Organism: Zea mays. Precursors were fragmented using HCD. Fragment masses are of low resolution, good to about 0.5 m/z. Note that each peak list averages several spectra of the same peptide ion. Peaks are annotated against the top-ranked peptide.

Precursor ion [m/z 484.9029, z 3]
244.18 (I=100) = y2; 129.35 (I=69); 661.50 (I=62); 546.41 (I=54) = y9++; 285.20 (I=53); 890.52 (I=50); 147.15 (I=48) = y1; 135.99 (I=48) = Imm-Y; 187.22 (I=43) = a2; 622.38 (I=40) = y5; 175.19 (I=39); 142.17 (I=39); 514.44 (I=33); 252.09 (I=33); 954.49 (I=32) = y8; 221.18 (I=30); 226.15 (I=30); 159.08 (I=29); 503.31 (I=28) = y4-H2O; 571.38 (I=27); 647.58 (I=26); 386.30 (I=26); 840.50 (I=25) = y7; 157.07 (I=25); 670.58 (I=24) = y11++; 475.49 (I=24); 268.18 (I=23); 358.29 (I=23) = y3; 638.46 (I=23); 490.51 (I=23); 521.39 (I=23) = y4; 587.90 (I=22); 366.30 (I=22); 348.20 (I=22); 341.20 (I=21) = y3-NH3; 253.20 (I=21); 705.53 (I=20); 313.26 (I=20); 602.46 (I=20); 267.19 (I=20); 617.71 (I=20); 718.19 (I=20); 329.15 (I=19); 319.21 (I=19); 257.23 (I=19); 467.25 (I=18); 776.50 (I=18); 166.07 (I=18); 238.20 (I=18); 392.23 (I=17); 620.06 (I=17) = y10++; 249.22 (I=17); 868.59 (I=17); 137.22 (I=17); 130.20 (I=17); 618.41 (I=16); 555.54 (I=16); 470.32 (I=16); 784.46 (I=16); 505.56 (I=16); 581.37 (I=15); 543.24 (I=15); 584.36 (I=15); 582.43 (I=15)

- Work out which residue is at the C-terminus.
  Lysine (K).

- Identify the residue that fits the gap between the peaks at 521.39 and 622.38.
  Difference 100.99, in line with threonine (T) (residue mass 101.05).

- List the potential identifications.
  1. LTFHNAM[+15.9949]TYNPK (0.99)

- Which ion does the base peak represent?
  The ion y2 accounts for m/z 244.18: the last 2 residues (PK), charge 1+.